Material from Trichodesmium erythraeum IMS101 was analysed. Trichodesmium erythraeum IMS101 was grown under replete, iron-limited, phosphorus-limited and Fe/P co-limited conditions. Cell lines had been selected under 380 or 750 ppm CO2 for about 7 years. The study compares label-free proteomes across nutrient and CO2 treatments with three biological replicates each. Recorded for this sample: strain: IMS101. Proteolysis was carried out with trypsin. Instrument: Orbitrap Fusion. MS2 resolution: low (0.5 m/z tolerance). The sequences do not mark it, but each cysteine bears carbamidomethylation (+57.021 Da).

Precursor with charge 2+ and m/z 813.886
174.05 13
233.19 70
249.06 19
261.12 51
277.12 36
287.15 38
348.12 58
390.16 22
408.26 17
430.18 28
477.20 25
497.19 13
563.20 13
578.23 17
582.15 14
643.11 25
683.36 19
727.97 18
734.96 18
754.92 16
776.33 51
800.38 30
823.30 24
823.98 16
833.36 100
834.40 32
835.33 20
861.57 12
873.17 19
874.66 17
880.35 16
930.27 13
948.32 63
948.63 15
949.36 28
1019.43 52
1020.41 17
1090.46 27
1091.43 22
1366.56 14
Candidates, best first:
* FIFEAAN(+0.98)GPTTSGADK | 98%
Molecular formula: C72H107N17O26; Calculated mass: 1625.7573 Da; Matched intensity: 52%; Backbone bonds with an ion: 9 of 15; Source protein: Glutamate dehydrogenase (Tery_4311, Q10WR8); Taxon: Trichodesmium erythraeum; Measured neutral mass: 1625.757 Da; Order taken from the database: F1-I2, P9-T10, S12-K16
Peak assignments:
174.05 13 ?
233.19 70 a2
249.06 19 ?
261.12 51 b2
277.12 36 ?
287.15 38 ?
348.12 58 ?
390.16 22 y4 or b3-H2O
408.26 17 b3
430.18 28 ?
477.20 25 y5
497.19 13 ?
563.20 13 ?
578.23 17 y6
582.15 14 ?
643.11 25 ?
683.36 19 ?
727.97 18 ?
734.96 18 ?
754.92 16 ?
776.33 51 y8
800.38 30 ?
823.30 24 ?
823.98 16 ?
833.36 100 y9
834.40 32 y9 iso1
835.33 20 ?
861.57 12 ?
873.17 19 ?
874.66 17 ?
880.35 16 ?
930.27 13 ?
948.32 63 y10
948.63 15 ?
949.36 28 ?
1019.43 52 y11
1020.41 17 y11 iso1
1090.46 27 y12
1091.43 22 y12 iso1
1366.56 14 y14